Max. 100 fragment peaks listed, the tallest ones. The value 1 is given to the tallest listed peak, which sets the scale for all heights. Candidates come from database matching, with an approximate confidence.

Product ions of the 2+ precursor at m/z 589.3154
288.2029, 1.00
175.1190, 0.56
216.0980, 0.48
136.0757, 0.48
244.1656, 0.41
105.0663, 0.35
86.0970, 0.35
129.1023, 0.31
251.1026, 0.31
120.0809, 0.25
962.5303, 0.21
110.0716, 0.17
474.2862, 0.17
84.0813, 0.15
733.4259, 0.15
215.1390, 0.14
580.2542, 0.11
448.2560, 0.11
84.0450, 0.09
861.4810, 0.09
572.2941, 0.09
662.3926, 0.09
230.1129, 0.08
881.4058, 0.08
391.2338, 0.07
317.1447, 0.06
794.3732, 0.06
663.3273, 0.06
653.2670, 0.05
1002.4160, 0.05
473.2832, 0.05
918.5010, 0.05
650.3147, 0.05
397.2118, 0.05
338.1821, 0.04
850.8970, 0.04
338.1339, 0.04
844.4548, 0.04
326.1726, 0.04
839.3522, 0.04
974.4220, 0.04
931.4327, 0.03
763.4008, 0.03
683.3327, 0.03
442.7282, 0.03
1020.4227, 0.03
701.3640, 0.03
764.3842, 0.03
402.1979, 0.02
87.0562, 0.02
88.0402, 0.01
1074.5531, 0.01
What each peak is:
| m/z | ion |
|---|---|
| 244.1656 | y2 +PK |
| 391.2338 | y3 +F |
| 448.2560 | y4 +G |
| 662.3926 | y6 +TI |
| 733.4259 | y7 +A |
| 861.4810 | y8 +Q |
| 962.5303 | y9 +T |
| 216.0980 | b2 +SQ |
| 317.1447 | b3 +T |
| 129.1023 | y1-H2O |
| 844.4548 | y8-NH3 |
| 402.1979 | internal TQAT |
| 84.0450 | immonium Q-NH3 |
| 84.0813 | immonium K-NH3 |
| 86.0970 | immonium L/I |
| 120.0809 | immonium F |
Suggested sequence: SQTQATIGFPK (prob. 99%)
Modifications: none; Precursor error: +2.0 ppm; Explained intensity: 39%; Backbone bonds with an ion: 7 of 10; Species: Mus musculus

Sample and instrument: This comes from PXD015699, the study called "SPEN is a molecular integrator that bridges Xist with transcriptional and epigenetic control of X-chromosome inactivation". Species: Mus musculus. The sample: material: nuclear extract; extract: GFP-trap immunoprecipitate. The protease here was trypsin. For these measurements the instrument was Q Exactive HF-X and fragmentation was done by HCD.